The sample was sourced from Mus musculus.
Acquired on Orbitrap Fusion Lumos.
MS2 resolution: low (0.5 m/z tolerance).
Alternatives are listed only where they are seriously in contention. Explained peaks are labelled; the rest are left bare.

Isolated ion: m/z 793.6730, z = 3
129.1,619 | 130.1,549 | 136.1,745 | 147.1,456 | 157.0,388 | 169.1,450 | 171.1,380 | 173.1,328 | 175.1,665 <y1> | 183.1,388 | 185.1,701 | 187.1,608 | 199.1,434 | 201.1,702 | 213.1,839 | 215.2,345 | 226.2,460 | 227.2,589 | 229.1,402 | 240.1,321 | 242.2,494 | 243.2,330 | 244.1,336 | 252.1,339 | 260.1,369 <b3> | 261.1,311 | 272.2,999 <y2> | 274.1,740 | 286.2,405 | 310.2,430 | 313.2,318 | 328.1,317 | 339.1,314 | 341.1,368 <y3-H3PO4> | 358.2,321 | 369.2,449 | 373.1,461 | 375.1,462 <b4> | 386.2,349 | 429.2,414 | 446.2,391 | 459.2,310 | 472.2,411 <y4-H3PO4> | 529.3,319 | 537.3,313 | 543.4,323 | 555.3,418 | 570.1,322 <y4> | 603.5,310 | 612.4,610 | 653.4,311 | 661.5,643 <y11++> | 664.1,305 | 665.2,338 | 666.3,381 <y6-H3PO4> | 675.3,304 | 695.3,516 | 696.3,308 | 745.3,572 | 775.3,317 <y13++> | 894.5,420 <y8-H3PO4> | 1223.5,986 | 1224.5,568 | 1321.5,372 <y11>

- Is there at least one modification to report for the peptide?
  Yes, the following: phosphorylation on S20.

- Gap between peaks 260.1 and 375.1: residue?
  Spacing 115.0 -> aspartate (D), residue mass 115.0.

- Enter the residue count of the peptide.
  22 residues long.

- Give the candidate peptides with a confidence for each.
  GSDDVLVSGEVPECEVGHMS[Phospho]PR
Est. probability: 0.99

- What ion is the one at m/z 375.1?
  At m/z 375.1 the ion is b4, which denotes the first 4 residues (GSDD), charge 1+.

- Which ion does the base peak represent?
  The ion at m/z 272.2 is y2, corresponding to the last 2 residues (PR), charge 1+.

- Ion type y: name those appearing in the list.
  y1, y2, y4, y11 and y13.